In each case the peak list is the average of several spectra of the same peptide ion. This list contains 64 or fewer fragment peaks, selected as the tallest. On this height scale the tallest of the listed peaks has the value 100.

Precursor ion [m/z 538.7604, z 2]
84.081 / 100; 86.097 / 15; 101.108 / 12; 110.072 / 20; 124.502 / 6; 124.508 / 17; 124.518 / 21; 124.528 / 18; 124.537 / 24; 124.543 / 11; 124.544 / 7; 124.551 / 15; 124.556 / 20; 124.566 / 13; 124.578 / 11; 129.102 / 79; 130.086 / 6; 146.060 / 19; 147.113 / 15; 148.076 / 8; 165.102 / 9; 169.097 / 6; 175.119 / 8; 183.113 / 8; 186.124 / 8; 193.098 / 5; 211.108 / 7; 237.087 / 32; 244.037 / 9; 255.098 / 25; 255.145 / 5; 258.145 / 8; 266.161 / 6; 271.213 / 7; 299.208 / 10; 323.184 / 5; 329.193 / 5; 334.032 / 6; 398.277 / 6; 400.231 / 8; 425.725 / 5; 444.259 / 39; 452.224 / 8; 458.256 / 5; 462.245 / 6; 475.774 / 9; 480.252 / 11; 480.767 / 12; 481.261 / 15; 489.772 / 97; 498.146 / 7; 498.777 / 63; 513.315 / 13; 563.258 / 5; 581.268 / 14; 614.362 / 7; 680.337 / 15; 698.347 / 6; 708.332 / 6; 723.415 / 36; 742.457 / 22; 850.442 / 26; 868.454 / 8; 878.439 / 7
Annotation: y1 +K at 147.113, b2 +KG at 186.124, b3 +I at 299.208, b4 +V at 398.277, y1-H2O at 129.102, y1-NH3 at 130.086, b2-NH3 at 169.097, a1 at 101.108, a3 at 271.213, parent-H3PO4++ at 489.772, immonium K-NH3 at 84.081, immonium L/I at 86.097, immonium H at 110.072
Best match: KGIVEEGH[Phospho]K
Reliability: 0.99
Competing matches: none
PTMs: phosphorylation on H8; Source protein: Aerobic respiration control sensor protein ArcB (arcB, P0AEC3); Position in protein: 710-718; Species: Escherichia coli; Residues the ladder does not order: K1-G2, E5-H8

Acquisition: Species of origin: Escherichia coli. The experiment used HCD for fragmentation.